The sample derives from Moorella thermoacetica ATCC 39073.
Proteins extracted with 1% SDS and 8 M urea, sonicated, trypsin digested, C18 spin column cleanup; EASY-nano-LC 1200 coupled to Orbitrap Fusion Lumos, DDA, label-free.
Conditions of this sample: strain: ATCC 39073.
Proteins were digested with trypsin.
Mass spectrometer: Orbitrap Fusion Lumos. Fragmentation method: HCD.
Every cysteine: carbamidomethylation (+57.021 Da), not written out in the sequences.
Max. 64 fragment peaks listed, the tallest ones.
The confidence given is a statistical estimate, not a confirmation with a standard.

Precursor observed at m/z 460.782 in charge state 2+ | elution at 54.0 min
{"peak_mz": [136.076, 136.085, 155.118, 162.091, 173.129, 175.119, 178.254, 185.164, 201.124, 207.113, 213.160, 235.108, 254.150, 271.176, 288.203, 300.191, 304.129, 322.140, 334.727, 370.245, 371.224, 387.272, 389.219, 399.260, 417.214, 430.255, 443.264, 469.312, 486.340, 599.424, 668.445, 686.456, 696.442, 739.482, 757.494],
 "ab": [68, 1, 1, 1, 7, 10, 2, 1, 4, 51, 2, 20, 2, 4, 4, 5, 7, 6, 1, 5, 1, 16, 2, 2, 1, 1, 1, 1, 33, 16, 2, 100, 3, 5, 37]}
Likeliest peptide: YASLVVLR (99%)
Modified residues: none
Elemental formula: C43H73N11O11
Calculated mass: 919.5491 Da
Bonds covered: 7 of 7
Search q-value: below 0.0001
Assignments: 686.456 (y6), 136.076 (imm. Y), 207.113 (a2), 757.494 (y7), 486.340 (y4), 235.108 (b2), 599.424 (y5), 387.272 (y3), 175.119 (y1), 304.129 (b3-H2O), 173.129 (int(SL-CO)), 322.140 (b3), 300.191 (int(SLV)), 739.482 (y7-H2O), 370.245 (y3-NH3), 271.176 (y2-NH3), 288.203 (y2), 201.124 (int(SL)), 399.260 (int(SLVV)), 668.445 (y6-H2O), 213.160 (int(LV)), 417.214 (b4-H2O), 185.164 (int(LV-CO)), 469.312 (y4-NH3), 334.727 (y6-H2O++)